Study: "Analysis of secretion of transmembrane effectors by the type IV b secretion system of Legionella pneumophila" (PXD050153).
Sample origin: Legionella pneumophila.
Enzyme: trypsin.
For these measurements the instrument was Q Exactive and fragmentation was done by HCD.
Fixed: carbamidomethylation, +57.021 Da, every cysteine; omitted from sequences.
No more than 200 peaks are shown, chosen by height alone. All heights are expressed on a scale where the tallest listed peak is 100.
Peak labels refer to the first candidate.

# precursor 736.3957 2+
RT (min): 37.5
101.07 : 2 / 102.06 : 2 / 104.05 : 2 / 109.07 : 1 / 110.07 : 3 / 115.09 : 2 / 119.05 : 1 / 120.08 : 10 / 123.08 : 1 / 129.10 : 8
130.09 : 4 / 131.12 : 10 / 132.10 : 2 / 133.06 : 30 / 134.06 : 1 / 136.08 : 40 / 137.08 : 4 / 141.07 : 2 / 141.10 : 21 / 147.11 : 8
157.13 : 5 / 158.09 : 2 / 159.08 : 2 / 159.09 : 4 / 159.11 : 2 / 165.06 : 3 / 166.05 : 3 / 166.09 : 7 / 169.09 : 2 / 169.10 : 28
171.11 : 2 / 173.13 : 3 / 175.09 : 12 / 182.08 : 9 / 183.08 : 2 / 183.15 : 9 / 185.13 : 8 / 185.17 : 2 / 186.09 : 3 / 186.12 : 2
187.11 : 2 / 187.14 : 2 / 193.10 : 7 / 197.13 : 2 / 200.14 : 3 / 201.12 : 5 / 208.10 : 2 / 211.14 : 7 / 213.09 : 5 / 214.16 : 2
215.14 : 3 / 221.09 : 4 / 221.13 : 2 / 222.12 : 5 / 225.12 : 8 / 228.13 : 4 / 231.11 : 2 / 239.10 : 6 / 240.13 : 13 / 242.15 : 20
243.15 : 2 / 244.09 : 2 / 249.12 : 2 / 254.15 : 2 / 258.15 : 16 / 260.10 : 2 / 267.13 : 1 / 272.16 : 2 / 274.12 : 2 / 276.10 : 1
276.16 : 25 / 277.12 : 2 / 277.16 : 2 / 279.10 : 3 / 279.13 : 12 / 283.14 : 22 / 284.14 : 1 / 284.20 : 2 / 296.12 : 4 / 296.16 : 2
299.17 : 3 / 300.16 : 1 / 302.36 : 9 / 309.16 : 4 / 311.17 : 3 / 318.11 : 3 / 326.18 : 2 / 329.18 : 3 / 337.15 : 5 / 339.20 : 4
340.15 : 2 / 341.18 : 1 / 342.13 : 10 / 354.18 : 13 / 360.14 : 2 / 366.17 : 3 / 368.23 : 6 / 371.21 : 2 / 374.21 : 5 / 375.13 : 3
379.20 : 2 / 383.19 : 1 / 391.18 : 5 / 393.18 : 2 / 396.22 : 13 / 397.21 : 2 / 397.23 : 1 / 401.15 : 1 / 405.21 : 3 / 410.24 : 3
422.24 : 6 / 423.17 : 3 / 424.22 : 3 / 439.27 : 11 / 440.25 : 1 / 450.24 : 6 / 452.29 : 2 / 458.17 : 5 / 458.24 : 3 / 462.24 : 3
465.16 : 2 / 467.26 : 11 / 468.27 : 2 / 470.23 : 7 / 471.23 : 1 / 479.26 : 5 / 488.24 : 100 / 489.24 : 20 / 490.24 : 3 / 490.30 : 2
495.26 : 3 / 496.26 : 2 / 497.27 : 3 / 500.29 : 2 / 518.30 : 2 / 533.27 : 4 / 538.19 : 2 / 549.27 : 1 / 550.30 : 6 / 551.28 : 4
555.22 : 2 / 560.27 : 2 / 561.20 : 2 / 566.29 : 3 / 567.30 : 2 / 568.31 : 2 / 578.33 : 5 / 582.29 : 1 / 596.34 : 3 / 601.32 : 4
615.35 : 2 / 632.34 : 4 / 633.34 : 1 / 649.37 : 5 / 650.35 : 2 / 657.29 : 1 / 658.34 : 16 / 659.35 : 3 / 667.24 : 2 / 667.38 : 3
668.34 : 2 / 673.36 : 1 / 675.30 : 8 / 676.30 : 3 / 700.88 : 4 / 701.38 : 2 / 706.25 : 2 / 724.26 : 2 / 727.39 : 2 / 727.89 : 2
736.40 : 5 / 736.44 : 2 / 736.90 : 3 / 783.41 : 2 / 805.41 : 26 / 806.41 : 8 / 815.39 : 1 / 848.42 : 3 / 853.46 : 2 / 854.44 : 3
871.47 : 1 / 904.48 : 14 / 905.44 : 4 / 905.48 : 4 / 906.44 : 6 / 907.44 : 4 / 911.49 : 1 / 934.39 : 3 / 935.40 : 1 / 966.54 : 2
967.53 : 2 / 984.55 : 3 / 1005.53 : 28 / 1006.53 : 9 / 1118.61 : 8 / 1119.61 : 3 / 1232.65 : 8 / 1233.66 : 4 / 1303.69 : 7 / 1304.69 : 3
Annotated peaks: y1 147.11 | y2 276.16 | y3 391.18 | y4 488.24 | y5 601.32 | y6 658.34 | y7 805.41 | y8 904.48 | y9 1005.53 | y10 1118.61 | y11 1232.65 | y12 1303.69 | y13++ 700.88 | b2 169.10 | b3 240.13 | b4 354.18 | b5 467.26 | b6 568.31 | b7 667.38 | b9 871.47 | b10 984.55 | y1-H2O 129.10 | y1-NH3 130.09 | y2-H2O 258.15 | y4-H2O 470.23 | b3-H2O 222.12 | b4-NH3 337.15 | b5-NH3 450.24 | b6-H2O 550.30 | b6-NH3 551.28 | b7-H2O 649.37 | b7-NH3 650.35 | b9-H2O 853.46 | b9-NH3 854.44 | b10-H2O 966.54 | b10-NH3 967.53 | a2 141.10 | a4 326.18 | a5 439.27 | precursor-H2O++ 727.39 | precursor-NH3++ 727.89 | precursor++ 736.40 | int AN-CO 158.09 | int GI 171.11 | int TV-CO 173.13 | int IP-CO 183.15 | int AN 186.09 | int LT-CO 187.14 | int LT-H2O 197.13 | int NL-CO 200.14 | int TV 201.12 | int IP 211.14 | int PD 213.09 | int LT 215.14 | int NL 228.13 | int PAN 283.14 | int ANL 299.17 | int NLT-H2O 311.17 | int NLT 329.18 | int PDE 342.13 | int GIPD 383.19 | int PANL 396.22 | int TVFG 405.21 | int PANLT 497.27 | int PANLTV 596.34 | imm E 102.06 | imm F 120.08 | y2 isotope 277.16 | int PAN isotope 284.14 | int PANL isotope 397.23 | b5 isotope 468.27 | y4-H2O isotope 471.23 | y4 isotope 489.24 | y4 2nd isotope 490.24 | y6 isotope 659.35 | y13++ isotope 701.38 | precursor++ isotope 736.90 | y7 isotope 806.41 | y8 isotope 905.48 | y9 isotope 1006.53 | y10 isotope 1119.61 | y11 isotope 1233.66 | y12 isotope 1304.69
Possible identities: {"APANLTVFGIPDEK": "60%", "APANLTVFGLPDEK": "35%"}
The sequence fits with Ile and with Leu.
Precursor neutral mass: 1470.777 Da